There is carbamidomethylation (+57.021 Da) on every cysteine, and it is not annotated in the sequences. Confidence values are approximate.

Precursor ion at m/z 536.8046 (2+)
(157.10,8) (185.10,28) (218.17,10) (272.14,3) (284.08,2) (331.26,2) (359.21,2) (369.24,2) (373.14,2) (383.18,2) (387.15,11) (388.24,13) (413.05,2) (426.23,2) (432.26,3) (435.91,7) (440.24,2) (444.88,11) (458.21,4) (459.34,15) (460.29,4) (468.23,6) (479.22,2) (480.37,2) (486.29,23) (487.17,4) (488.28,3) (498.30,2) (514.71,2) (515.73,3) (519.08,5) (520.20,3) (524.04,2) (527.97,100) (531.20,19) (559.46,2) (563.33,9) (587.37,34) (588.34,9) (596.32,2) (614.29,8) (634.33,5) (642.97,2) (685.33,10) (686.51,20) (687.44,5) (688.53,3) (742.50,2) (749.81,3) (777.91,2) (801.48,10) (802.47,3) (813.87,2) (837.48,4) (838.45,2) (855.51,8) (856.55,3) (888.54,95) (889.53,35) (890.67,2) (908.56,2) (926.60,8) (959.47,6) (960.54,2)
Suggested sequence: LASDVQAGLAK (very high)
Modifications: none; Theoretical neutral mass: 1071.5924 Da; Mass error: +2.1 ppm; Explained intensity: 84%; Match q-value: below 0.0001; Observed mass: 1071.595 Da; Residues the ladder does not order: none
What each peak is: prec-18^2+ at 527.97 | y9 at 888.54 | y9 isotope at 889.53 | y6 at 587.37 | b2 at 185.10 | b5 at 486.29 | y7 at 686.51 | y5 at 459.34 | y4 at 388.24 | y9^2+ at 444.88 | b4 at 387.15 | y2 at 218.17 | b7 at 685.33 | y8 at 801.48 | y6 isotope at 588.34 | a2 at 157.10 | b10 at 926.60 | b9 at 855.51 | b6 at 614.29 | b5-18 at 468.23 | y10 at 959.47 | y7 isotope at 687.44 | y5 isotope at 460.29 | b9-18 at 837.48 | b5 isotope at 487.17 | b3 at 272.14 | b9 isotope at 856.55 | y8 isotope at 802.47 | y10^2+ at 480.37 | b8 at 742.50 | y10 isotope at 960.54 | y3 at 331.26 | a4 at 359.21 | b6-18 at 596.32 | b4-18 at 369.24 | b10-18 at 908.56

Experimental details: The sample material stems from Cutibacterium granulosum DSM 20700. Enzyme: trypsin. Recorded with CID fragmentation (instrument: Orbitrap Fusion Lumos). Fragment m/z values are accurate only to about 0.5.